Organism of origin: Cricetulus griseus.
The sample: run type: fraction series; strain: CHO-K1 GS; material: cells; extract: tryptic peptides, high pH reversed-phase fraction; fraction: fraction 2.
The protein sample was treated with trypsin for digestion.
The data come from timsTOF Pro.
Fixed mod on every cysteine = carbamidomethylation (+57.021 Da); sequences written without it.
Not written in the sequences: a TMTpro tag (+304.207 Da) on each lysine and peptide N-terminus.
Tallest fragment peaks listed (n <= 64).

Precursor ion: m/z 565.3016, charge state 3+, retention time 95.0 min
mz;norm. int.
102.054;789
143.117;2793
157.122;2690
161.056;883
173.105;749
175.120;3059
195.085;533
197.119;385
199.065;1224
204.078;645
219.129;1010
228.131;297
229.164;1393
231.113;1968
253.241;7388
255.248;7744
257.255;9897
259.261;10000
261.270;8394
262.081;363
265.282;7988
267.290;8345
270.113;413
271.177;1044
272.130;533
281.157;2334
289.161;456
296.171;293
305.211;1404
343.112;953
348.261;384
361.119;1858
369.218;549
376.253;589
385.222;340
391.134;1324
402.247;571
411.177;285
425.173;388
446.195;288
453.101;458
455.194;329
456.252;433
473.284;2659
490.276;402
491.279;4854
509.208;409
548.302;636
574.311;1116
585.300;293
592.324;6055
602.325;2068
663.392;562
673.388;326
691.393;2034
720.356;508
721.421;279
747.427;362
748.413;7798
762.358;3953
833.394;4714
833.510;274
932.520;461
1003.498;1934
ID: ADTVGLACEAINR (prob. 99%)
PTMs: only the fixed ones
Formula: C64[13C]7H121N19[15N]2O24S
Theoretical neutral mass: 1692.8790 Da
Intensity explained: 35%
Bonds covered: 12 of 12
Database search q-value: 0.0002
Measured neutral mass: 1692.883 Da
Fragment ions: 102.05 [Imm-E], 175.12 [y1], 272.13 [y2-NH3], 289.16 [y2], 348.26 [a1], 361.12 [int ACE], 376.25 [b1], 385.22 [y3-NH3], 402.25 [y3], 456.25 [y4-NH3], 473.28 [y4], 491.28 [b2], 574.31 [b3-H2O], 585.30 [y5-NH3], 592.32 [b3], 602.33 [y5], 673.39 [b4-H2O], 691.39 [b4], 748.41 [b5], 762.36 [y6], 833.39 [y7], 1003.50 [y9]